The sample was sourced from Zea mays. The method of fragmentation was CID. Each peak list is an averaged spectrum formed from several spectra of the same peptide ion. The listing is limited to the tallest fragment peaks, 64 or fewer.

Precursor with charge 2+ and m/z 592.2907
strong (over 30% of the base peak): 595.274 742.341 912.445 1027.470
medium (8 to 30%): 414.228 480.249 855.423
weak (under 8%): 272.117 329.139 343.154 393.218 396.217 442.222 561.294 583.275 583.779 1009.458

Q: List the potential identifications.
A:
  GVDGLFDSFAR, firm

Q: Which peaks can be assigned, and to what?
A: b3 272.117, b4 329.139, y3 393.218, a5 414.228, b5 442.222, y4 480.249, precursor-H2O++ 583.275, precursor-H2O++ isotope 583.779, y5 595.274, y6 742.341, y7 855.423, y8 912.445, y9 1027.470

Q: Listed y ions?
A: y3, y4, y5, y6, y7, y8 and y9.

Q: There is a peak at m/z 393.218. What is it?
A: m/z 393.218 corresponds to y3, i.e. the last 3 residues (FAR), charge 1+.